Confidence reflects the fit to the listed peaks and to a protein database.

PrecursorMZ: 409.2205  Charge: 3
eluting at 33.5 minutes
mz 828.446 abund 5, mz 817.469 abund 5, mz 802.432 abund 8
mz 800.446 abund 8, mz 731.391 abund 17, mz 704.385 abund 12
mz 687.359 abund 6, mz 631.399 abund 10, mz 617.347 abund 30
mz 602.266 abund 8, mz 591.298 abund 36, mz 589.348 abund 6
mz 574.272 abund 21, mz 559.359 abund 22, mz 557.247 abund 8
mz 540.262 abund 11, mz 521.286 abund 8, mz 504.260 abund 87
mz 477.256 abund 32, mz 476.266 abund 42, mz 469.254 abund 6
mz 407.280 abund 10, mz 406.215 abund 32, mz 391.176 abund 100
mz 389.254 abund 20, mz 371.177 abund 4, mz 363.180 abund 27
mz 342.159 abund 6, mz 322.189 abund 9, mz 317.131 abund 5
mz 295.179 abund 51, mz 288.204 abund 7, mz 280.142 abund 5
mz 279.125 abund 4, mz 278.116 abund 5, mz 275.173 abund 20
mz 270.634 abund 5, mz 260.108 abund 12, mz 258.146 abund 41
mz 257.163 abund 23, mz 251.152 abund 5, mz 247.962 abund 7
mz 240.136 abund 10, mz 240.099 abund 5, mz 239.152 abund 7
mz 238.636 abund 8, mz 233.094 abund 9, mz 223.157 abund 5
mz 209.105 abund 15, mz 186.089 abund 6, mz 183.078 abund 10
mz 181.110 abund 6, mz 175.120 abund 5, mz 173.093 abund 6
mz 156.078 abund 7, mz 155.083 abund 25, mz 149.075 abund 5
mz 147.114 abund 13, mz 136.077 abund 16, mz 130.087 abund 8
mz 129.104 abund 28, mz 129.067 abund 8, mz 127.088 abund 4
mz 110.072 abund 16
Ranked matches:
1) EAAHIINAMQK (99%)
Modifications: none
Formula: C52H88N16O16S
Calculated monoisotopic mass: 1224.6285 Da
Precursor error: +9.1 ppm
Matched intensity: 63%
Backbone bonds with an ion: 7 of 10
Protein's organism: Homo sapiens
Stretches of unproven order: E1-H4
Marked peaks:
* 147.114 = y(1)
* 275.173 = y(2)
* 406.215 = y(3)
* 477.256 = y(4)
* 591.298 = y(5)
* 704.385 = y(6)
* 817.469 = y(7)
* 129.104 = y(1)-H2O
* 130.087 = y(1)-NH3
* 257.163 = y(2)-H2O
* 258.146 = y(2)-NH3
* 574.272 = y(5)-NH3
* 687.359 = y(6)-NH3
* 800.446 = y(7)-NH3
* 469.254 = y(8)-NH3++
* 183.078 = b(2)-H2O
* 391.176 = b(4)-H2O
* 504.260 = b(5)-H2O
* 617.347 = b(6)-H2O
* 731.391 = b(7)-H2O
* 802.432 = b(8)-H2O
* 173.093 = a(2)
* 181.110 = internal-AH-CO
* 186.089 = internal-NA
* 209.105 = internal-AH
* 223.157 = internal-HI-CO
* 251.152 = internal-HI
* 260.108 = internal-MQ
* 280.142 = internal-AAH
* 317.131 = internal-NAM
* 322.189 = internal-AHI
* 110.072 = imm H

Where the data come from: The sample analysed here came from Homo sapiens. Peptides were produced with trypsin as the protease. The technique used to fragment the peptides was HCD.